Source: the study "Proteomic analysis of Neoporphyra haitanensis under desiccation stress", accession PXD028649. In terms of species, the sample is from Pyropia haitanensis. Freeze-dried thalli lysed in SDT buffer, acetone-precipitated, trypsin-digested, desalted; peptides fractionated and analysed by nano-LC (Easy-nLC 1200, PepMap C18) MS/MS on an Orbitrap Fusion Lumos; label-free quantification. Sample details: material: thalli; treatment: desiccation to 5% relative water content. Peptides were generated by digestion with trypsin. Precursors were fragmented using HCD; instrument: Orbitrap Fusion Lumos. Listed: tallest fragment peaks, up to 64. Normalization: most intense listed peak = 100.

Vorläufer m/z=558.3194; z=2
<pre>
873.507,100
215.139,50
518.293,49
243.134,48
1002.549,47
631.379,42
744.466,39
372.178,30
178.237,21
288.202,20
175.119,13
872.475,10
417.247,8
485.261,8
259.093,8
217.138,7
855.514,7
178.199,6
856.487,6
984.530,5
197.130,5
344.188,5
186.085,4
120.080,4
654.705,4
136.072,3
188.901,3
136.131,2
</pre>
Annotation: 175.119 is y1 +R, 288.202 is y2 +L, 417.247 is y3 +E, 518.293 is y4 +T, 631.379 is y5 +I, 744.466 is y6 +L, 873.507 is y7 +E, 1002.549 is y8 +E, 243.134 is b2 +IE, 372.178 is b3 +E, 485.261 is b4 +L, 856.487 is y7-NH3, 984.530 is y8-H2O, 215.139 is a2, 259.093 is EE internal
Proposed peptides:
  IEELITELR [0.99]
PTMs: none; Calculated monoisotopic mass: 1114.6234 Da; Precursor error: +0.8 ppm; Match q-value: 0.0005; Precursor neutral mass: 1114.624 Da; Order not shown by the fragments: none